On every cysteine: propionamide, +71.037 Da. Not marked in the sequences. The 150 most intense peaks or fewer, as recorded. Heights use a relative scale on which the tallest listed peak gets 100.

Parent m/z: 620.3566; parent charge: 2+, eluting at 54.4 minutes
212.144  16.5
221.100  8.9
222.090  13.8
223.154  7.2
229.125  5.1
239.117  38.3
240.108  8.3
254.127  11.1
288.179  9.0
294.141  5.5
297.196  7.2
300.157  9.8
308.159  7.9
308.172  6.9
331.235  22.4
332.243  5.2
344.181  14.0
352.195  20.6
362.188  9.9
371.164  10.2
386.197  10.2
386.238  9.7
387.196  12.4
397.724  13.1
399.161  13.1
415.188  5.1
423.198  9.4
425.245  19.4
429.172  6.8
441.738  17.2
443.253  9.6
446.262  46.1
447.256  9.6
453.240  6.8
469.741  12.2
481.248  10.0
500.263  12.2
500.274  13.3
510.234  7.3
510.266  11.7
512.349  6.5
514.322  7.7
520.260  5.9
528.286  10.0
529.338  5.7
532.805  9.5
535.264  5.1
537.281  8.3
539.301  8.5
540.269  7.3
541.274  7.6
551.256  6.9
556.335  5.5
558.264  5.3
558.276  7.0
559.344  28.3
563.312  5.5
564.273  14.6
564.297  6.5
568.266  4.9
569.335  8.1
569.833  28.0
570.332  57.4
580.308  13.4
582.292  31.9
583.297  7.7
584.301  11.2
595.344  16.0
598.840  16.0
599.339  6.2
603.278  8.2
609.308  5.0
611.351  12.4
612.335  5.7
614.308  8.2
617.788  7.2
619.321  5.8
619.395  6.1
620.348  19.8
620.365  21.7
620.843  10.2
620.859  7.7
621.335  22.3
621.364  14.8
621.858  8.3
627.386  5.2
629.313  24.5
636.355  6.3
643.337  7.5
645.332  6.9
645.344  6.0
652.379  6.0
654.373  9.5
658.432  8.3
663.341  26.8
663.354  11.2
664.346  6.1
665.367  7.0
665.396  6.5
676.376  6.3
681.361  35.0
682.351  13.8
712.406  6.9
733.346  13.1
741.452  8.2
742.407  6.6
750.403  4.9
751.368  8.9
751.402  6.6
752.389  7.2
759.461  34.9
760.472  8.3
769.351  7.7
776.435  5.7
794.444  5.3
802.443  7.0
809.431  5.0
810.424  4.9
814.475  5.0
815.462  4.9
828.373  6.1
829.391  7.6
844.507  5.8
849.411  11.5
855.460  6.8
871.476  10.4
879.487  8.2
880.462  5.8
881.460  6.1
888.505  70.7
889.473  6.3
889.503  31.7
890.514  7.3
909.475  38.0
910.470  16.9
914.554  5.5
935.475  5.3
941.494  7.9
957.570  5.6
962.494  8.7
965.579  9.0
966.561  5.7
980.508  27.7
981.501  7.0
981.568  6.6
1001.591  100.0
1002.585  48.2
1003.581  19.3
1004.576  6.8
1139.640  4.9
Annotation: y3 = 331.235, y4 = 446.262, y5 = 559.344, y7 = 759.461, y8 = 888.505, y9 = 1001.591, y10(2+) = 569.833, b2 = 239.117, b3 = 352.195, b4 = 481.248, b5 = 582.292, b6 = 681.361, b7 = 794.444, b7(2+) = 397.724, b8 = 909.475, b9 = 980.508, y7-18 = 741.452, y8-17 = 871.476, b2-18 = 221.100, b5-18 = 564.273, b6-18 = 663.341, b7-18 = 776.435, b9-18 = 962.494, p-18(2+) = 611.351, int. IN[+0.9840]A = 300.157, int. IET = 344.181, int. IETV = 443.253, b5 13C = 583.297, b6-18 13C = 664.346, y8 13C = 889.503, y8 13C2 = 890.514, b8 13C = 910.470
Proposed sequence: THIETVIN[+0.9840]ALK
Probability: 99%
Also possible: none close
Modifications: deamidation on N8
Chemical formula: C55H94N14O18
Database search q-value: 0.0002
Source protein: AP-2 complex subunit alpha-2 (AP2A2, O94973)
Taxon: Homo sapiens

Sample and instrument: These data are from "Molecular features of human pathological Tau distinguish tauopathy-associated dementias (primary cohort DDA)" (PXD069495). Species sampled: Homo sapiens. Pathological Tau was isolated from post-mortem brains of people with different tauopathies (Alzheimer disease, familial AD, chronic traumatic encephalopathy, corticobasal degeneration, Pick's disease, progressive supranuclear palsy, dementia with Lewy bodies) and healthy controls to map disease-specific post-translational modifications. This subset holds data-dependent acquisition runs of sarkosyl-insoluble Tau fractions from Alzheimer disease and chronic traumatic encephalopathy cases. Sample conditions: material: cerebral cortex; clinical group: Alzheimer disease; extract: sarkosyl-insoluble fraction. Digestion enzyme: trypsin. Instrument used: timsTOF Pro.